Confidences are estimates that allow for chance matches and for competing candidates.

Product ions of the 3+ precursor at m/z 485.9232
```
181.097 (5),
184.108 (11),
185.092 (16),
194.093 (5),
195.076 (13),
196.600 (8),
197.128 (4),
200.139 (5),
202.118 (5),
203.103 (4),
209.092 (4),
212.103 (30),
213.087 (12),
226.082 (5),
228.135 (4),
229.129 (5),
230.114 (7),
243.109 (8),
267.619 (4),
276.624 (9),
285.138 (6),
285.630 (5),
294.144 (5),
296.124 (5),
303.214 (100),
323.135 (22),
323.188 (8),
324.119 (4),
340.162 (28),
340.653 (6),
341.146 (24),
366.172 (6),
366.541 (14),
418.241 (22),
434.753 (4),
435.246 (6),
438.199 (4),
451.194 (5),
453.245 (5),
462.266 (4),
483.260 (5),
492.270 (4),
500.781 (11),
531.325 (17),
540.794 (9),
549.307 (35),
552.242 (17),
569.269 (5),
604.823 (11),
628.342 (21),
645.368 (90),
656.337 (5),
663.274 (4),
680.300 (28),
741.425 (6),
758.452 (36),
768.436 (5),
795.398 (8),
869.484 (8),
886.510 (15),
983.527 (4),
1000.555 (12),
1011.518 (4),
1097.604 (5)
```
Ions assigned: internal-IN-28 (200.139); a2 (202.118); b2-18 (212.103); b2-17 (213.087); internal-IN (228.135); b2 (230.114); internal-NQ (243.109); y2 (303.214); y5^2+ (323.188); internal-PNQ (340.162); b3-18 (341.146); y9^3+ (366.541); y3 (418.241); y7-18^2+ (434.753); y7-17^2+ (435.246); b4-18 (438.199); internal-PNQI (453.245); y8-17^2+ (492.270); y8^2+ (500.781); y4 (531.325); y9-17^2+ (540.794); y9^2+ (549.307); b5-18 (552.242); y10-18^2+ (604.823); y5-17 (628.342); y5 (645.368); b6-18 (680.300); y6-17 (741.425); y6 (758.452); y7-17 (869.484); y7 (886.510); y8-17 (983.527); y8 (1000.555); y9 (1097.604)
Peptide candidates:
1. QTEPNQINIDKR	0.99
Modifications: none
Formula: C60H102N20O22
Mass error: +0.0 ppm
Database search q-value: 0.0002
Source protein: DUF4412 domain-containing protein (CT1489, Q8KCD3)
Precursor neutral mass: 1454.748 Da

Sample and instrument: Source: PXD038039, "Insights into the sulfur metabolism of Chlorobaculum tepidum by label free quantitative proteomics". The biological source of the sample is Chlorobaculum tepidum TLS. Label-free proteomics of the green sulfur bacterium Chlorobaculum tepidum at different metabolic states: sulfur production (10 h), start (20 h) and end (40 h) of sulfur consumption after incubation. Whole cell lysates and purified extracellular sulfur globules were analysed. The sample: material: extracellular sulfur globules; time: 40 hours post incubation. Digest: trypsin. Dissociation method: HCD.